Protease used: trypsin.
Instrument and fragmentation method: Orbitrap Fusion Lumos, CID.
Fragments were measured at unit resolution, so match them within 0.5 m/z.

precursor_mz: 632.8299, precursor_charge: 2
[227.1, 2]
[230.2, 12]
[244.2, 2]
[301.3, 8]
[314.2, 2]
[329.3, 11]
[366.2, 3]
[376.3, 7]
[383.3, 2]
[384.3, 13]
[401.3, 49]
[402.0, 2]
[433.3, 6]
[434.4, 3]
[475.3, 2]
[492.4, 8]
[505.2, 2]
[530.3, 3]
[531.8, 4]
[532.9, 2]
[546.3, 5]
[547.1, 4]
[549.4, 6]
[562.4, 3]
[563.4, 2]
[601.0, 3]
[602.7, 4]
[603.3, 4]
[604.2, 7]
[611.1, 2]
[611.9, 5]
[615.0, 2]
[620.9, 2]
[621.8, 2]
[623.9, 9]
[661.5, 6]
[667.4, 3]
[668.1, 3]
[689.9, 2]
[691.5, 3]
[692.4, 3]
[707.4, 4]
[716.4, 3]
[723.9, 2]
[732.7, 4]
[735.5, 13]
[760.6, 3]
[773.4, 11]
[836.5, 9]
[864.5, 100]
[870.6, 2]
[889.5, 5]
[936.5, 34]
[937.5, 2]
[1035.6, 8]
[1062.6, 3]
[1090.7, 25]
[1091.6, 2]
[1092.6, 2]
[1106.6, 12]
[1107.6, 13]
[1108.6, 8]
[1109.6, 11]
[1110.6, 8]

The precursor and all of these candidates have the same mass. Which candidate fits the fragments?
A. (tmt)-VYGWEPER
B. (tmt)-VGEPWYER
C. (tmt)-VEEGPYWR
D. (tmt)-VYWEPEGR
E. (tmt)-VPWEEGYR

Answer: A

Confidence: confident, 99%
Fragment ions:
301.3  a1
329.3  b1
383.3  y3-H2O
384.3  y3-NH3
401.3  y3
492.4  b2
530.3  y4
549.4  b3
623.9  parent-H2O++
707.4  a4
716.4  y5
735.5  b4
773.4  y6
836.5  a5
864.5  b5
936.5  y7
937.5  y7 isotope
1062.6  a7
1090.7  b7
1091.6  b7 isotope